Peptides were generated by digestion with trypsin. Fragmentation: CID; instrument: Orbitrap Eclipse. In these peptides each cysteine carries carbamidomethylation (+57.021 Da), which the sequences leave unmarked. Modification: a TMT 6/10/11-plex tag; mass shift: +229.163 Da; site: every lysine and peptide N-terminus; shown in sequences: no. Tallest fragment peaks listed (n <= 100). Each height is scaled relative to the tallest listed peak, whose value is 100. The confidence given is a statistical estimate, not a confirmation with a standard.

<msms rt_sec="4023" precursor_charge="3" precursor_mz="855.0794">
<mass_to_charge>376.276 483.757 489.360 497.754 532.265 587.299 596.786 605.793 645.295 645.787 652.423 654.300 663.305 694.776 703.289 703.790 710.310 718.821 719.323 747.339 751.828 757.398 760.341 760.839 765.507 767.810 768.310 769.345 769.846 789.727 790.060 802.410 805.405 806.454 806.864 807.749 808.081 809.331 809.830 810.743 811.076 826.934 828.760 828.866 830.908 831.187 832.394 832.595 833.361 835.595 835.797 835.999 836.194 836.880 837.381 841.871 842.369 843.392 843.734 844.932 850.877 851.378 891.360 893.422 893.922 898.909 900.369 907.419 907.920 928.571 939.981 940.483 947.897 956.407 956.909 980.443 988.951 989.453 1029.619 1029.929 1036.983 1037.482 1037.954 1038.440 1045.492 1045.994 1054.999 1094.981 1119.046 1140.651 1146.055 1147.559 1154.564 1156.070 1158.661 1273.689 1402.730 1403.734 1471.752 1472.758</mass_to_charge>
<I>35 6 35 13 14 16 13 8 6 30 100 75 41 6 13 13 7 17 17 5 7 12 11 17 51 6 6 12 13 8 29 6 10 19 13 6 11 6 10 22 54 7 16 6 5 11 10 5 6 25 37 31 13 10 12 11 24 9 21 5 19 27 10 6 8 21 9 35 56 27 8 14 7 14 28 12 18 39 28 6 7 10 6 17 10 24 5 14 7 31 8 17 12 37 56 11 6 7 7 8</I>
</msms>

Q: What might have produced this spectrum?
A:
  NNERNHS[Phospho]EDETYIYIK | secure, 99%

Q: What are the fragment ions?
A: 652.423 y3+, 654.300 b9-H3PO4++, 907.920 b13-H3PO4++ isotope, 1158.661 y7+, 765.507 y4+, 489.360 y2+, 907.419 b13-H3PO4++, 376.276 y1+, 1140.651 y7-H2O+, 1029.619 y6+, 956.909 b13++ isotope, 928.571 y5+, 851.378 b12-H3PO4++ isotope, 1045.994 b15-H3PO4++ isotope, 850.877 b12-H3PO4++, 719.323 b10-H3PO4++ isotope, 718.821 b10-H3PO4++, 587.299 b3+, 532.265 b7-H3PO4++, 940.483 y13-H3PO4++ isotope, 956.407 b13++, 596.786 b8-H3PO4++, 703.790 b9++ isotope, 769.846 b11-H3PO4++ isotope, 703.289 b9++, 497.754 b6++, 769.345 b11-H3PO4++, 1273.689 y8+, 1045.492 b15-H3PO4++, 809.830 b11-H2O++ isotope, 891.360 b12-NH3++, 1472.758 y10-H3PO4+ isotope, 939.981 y13-H3PO4++, 1403.734 y9+ isotope, 1471.752 y10-H3PO4+, 947.897 b13-NH3++, 1402.730 y9+, 768.310 b10++ isotope, 694.776 b9-NH3++, 809.331 b11-H2O++, 767.810 b10++

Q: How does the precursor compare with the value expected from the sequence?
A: Theoretical m/z = 855.0792, thus error = +0.2 ppm.